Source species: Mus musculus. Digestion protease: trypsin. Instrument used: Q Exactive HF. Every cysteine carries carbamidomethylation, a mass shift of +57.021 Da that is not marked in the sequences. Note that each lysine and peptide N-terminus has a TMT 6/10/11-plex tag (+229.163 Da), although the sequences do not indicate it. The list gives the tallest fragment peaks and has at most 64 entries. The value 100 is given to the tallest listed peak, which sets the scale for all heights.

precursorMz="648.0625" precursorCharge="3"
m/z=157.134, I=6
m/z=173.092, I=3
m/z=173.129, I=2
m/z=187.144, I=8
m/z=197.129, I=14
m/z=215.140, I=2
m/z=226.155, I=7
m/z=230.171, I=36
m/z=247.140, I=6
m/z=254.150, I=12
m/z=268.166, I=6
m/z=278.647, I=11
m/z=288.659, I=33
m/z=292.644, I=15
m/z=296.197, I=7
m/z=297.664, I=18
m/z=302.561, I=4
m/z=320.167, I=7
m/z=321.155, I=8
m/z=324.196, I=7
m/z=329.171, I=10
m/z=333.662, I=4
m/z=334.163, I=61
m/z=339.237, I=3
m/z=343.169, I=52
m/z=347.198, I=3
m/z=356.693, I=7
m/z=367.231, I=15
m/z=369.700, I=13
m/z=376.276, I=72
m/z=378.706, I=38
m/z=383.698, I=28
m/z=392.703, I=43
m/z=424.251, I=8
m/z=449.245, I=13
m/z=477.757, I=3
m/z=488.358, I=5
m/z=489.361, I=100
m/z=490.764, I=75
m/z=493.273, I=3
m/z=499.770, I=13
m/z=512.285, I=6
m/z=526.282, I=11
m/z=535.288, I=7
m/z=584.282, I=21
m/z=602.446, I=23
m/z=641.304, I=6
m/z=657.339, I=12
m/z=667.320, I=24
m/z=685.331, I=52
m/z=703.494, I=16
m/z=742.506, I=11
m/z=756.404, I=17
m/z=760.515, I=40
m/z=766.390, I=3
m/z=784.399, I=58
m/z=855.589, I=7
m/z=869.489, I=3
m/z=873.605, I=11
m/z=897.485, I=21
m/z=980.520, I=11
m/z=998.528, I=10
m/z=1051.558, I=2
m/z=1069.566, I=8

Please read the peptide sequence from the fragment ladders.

The neutral mass of the precursor (m/z 648.0625, 3+) is 1941.166 Da.

Start at 19.018 (water plus a proton) and follow the y series from the C-terminus:
y1 376.276: +357.258 = K(+229.16)
y2 489.361: +113.085 = L/I
y3 602.446: +113.085 = L/I
y4 703.494: +101.048 = T
y5 760.515: +57.021 = G
y6 873.605: +113.090 = L/I
Last y ion to MH+: 1068.57 = an unassigned stretch

Reading from the N-terminal end, the b series starts at a proton (1.007):
b1 367.231: +366.224 = H with the terminal +229.16
b2 424.251: +57.020 = G
b3 584.282: +160.031 = C(+57.02)
b4 685.331: +101.049 = T
b5 784.399: +99.068 = V
b6 897.485: +113.086 = L/I
b7 998.528: +101.043 = T
b8 1069.566: +71.038 = A

Result: HGCTVLTALGTILK, 1941.149 Da (calculated). The ladders do not distinguish L from I.

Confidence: near certain, 99%
Fragment matches: 376.28 is y1, 489.36 is y2, 602.45 is y3, 703.49 is y4, 760.52 is y5, 873.61 is y6, 367.23 is b1, 424.25 is b2, 584.28 is b3, 292.64 is b3^2, 685.33 is b4, 343.17 is b4^2, 784.40 is b5, 392.70 is b5^2, 897.49 is b6, 449.25 is b6^2, 998.53 is b7, 499.77 is b7^2, 1069.57 is b8, 535.29 is b8^2, 742.51 is y5-18, 855.59 is y6-18, 667.32 is b4-18, 334.16 is b4-18^2, 766.39 is b5-18, 383.70 is b5-18^2, 980.52 is b7-18, 490.76 is b7-18^2, 1051.56 is b8-18, 526.28 is b8-18^2, 339.24 is a1, 657.34 is a4, 756.40 is a5, 869.49 is a6, 173.09 is int(TA), 187.14 is int(LT-28), 197.13 is int(LT-18), 215.14 is int(LT), 230.17 is whole tag